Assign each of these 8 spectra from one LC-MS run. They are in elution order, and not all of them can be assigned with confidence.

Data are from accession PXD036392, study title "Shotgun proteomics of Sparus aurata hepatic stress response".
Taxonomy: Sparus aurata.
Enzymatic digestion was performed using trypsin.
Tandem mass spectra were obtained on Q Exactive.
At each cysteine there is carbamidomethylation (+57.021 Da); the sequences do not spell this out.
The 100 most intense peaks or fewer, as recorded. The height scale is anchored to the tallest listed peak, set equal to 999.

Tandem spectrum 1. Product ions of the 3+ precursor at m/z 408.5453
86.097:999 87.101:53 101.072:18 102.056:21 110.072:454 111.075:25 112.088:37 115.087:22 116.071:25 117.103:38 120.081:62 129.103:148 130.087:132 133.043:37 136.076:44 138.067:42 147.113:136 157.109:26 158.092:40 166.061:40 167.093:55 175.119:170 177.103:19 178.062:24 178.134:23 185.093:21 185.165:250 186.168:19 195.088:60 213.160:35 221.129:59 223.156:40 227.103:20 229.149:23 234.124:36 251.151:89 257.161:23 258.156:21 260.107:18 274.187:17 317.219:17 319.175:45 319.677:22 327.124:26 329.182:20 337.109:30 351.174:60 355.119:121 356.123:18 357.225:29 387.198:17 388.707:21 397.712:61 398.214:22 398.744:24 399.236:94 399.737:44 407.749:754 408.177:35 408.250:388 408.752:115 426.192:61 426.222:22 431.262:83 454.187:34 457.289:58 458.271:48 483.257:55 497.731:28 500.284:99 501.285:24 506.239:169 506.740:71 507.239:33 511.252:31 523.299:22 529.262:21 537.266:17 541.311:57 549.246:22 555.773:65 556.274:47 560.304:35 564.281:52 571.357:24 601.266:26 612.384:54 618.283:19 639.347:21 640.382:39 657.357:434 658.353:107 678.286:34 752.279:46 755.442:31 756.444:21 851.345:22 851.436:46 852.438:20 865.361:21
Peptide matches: {"IVCGHPEGGGLK": "almost certain, 99%"}
Calculated monoisotopic mass: 1222.6128 Da
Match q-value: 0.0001
Protein match: P-type phospholipid transporter (ABCA1, A0A671URA4)
Assignments:
imm L/I	86.097
imm H	110.072
y7+	657.357
a2+	185.165
y10++	506.239
y1-H2O+	129.103
y1+	147.113
y1-NH3+	130.087
int. CGH	355.119
y5+	431.262
y10++ isotope	506.740
y11++	555.773
y8++	397.712
int. GH	195.088
int. GH-CO	167.093
imm L/I isotope	87.101
y11++ isotope	556.274
y9+	851.436
imm C(cam)	133.043
b2+	213.160
y6+	560.304
int. VCGH	454.187
y10++ 2nd isotope	507.239
int. PEGGGL	511.252
imm H isotope	111.075
y9++	426.222
y8++ isotope	398.214
y7-H2O+	639.347
y8-H2O++	388.707
imm E	102.056
int. PE	227.103
y9+ isotope	852.438
y7++	329.182
a2+ isotope	186.168
int. VC	260.107
int. CGH isotope	356.123
y3+	317.219

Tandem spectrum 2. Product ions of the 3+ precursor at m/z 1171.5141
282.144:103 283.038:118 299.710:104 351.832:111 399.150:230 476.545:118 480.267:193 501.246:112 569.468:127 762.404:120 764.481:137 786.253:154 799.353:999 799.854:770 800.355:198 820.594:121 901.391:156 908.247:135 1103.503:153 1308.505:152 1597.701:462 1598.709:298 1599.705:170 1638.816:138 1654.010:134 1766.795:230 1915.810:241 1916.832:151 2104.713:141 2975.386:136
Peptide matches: {"(pyro)-QETGMDYKPGMSPPSSAPAPPSTQADSSSCPHAR": "about even, 60%"}
Assignments:
y15++	799.353
y15++ isotope	799.854
y15+	1597.701
y15+ isotope	1598.709
b19+	1915.810
b4+	399.150
y15++ 2nd isotope	800.355
y4+	480.267
y15+ 2nd isotope	1599.705
y8+	901.391
int. SPP	282.144

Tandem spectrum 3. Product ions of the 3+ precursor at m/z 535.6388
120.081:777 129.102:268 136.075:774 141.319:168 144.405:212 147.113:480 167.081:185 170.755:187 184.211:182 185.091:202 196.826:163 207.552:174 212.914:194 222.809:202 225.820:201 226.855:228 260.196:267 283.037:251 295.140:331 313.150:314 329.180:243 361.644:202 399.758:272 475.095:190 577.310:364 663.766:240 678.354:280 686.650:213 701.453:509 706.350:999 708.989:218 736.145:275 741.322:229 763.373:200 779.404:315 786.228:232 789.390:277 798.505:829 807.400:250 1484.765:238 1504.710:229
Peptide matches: {"SRGIYETPGGTILLK": "highly likely, 90%"}
Calculated monoisotopic mass: 1603.8934 Da
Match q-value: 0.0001
Protein match: Argininosuccinate synthase (ASS1, A0A671YR20)
Assignments:
b6+	706.350
y8+	798.505
imm Y	136.075
y7+	701.453
y1+	147.113
b5+	577.310
a7+	779.404
int. TPGG	313.150
a6+	678.354
b7-H2O+	789.390
y8++	399.758
y1-H2O+	129.102
y2+	260.196
b7+	807.400
int. GGTI	329.180

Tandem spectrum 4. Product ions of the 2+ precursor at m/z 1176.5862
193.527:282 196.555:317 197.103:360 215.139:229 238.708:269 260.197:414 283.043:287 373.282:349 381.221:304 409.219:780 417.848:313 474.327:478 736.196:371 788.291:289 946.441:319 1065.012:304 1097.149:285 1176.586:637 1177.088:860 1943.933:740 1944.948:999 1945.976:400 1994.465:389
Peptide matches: {"AISHPYYNSQNFNNDITLLK": "highly likely, 90%"}
Calculated monoisotopic mass: 2351.1546 Da
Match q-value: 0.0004
Assignments:
y16+ isotope	1944.948
precursor++ isotope	1177.088
b4+	409.219
y16+	1943.933
precursor++	1176.586
y4+	474.327
y2+	260.197
y3+	373.282
b8+	946.441
a4+	381.221

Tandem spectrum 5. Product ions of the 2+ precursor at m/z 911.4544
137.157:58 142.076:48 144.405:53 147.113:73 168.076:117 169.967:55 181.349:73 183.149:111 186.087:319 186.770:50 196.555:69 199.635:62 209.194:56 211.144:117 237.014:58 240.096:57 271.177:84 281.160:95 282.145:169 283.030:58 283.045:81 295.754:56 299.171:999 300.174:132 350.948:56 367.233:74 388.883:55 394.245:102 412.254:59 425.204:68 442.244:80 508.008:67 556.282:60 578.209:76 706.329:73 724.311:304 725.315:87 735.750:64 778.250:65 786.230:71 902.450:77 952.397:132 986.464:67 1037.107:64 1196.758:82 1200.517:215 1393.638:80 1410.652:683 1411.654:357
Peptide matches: {"QGLLPLTFNNPSDYDK": "almost certain, 99%"}
Calculated monoisotopic mass: 1820.8945 Da
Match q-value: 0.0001
Protein match: Aconitate hydratase, mitochondrial (ACO2, A0A671U1I2)
Assignments:
b3+	299.171
y12+	1410.652
y12+ isotope	1411.654
b2+	186.087
y6+	724.311
y10+	1200.517
b3-NH3+	282.145
b3+ isotope	300.174
y8+	952.397
int. LP	211.144
b2-H2O+	168.076
int. LP-CO	183.149
b4-H2O+	394.245
b3-H2O+	281.160
y6+ isotope	725.315
a3+	271.177
y12-NH3+	1393.638
precursor-H2O++	902.450
int. PSDYD	578.209
y1+	147.113
y3+	425.204
b4+	412.254

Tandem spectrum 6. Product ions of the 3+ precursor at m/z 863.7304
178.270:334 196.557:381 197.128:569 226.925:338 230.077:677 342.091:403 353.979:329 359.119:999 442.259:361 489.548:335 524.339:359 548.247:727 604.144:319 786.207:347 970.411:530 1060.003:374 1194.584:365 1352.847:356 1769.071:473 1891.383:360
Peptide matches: {"NDEIIEYGPFRDVAPFSEDTM(ox)K": "about even, 60%"}
Assignments:
b3+	359.119
b2+	230.077
y8+	970.411
b3-NH3+	342.091

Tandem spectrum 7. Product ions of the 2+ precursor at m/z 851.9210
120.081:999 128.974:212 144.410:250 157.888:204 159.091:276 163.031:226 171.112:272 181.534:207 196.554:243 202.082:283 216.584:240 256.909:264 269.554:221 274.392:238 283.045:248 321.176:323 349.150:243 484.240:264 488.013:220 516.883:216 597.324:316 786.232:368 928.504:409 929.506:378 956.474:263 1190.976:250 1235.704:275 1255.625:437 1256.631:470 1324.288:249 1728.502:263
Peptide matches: {"FSNVADLDIMLYSSK": "highly likely, 90%"}
Calculated monoisotopic mass: 1701.8284 Da
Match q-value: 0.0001
Protein match: Glycine--tRNA ligase (GARS1, A0A671WEN4)
Assignments:
imm F	120.081
y11+ isotope	1256.631
y11+	1255.625
y3+	321.176
y5+	597.324
y4+	484.240
y8+	956.474
b3+	349.150

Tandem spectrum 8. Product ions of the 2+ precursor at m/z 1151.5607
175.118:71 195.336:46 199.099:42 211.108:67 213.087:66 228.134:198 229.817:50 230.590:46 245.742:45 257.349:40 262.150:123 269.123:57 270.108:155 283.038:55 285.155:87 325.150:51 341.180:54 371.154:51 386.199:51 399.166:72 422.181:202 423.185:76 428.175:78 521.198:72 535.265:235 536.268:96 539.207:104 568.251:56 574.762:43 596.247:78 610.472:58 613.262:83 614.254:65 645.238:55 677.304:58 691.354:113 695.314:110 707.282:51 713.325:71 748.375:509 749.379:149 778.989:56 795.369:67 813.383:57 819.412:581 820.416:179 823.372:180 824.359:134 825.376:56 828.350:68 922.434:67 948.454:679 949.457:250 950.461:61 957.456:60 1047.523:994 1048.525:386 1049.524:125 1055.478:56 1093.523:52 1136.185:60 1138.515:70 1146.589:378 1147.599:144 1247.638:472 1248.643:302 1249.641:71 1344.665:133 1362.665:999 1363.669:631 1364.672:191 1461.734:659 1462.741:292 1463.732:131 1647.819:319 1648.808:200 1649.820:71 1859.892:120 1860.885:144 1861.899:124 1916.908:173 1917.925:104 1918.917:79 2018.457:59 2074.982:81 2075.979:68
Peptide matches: {"VQGTGPDWVDTVVEAGGVLCSR": "almost certain, 99%"}
Calculated monoisotopic mass: 2301.1059 Da
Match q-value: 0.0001
Protein match: Pyruvate kinase (PKLR, A0A671X2R5)
Assignments:
y13+	1362.665
y10+	1047.523
y9+	948.454
y14+	1461.734
y13+ isotope	1363.669
y8+	819.412
y7+	748.375
y12+	1247.638
y10+ isotope	1048.525
y11+	1146.589
y15+	1647.819
y12+ isotope	1248.643
y14+ isotope	1462.741
y9+ isotope	949.457
y4+	535.265
y3+	422.181
b2+	228.134
y13+ 2nd isotope	1364.672
b8-H2O+	823.372
y8+ isotope	820.416
y18+	1916.908
int. GPD	270.108
y7+ isotope	749.379
y11+ isotope	1147.599
y17+ isotope	1860.885
b8-NH3+	824.359
y13-H2O+	1344.665
y14+ 2nd isotope	1463.732
y10+ 2nd isotope	1049.524
y17+ 2nd isotope	1861.899
y2+	262.150
y17+	1859.892
y6+	691.354
y18+ isotope	1917.925
y4+ isotope	536.268
b3+	285.155
int. PDWVD	613.262
y20+	2074.982
y18+ 2nd isotope	1918.917
y3+ isotope	423.185
int. PDW	399.166
y1+	175.118
y12+ 2nd isotope	1249.641
b11-H2O+	1138.515
y20+ isotope	2075.979
b2-NH3+	211.108
b9-H2O+	922.434
int. PD	213.087
y9+ 2nd isotope	950.461
b10+	1055.478
int. TGPD	371.154
b4+	386.199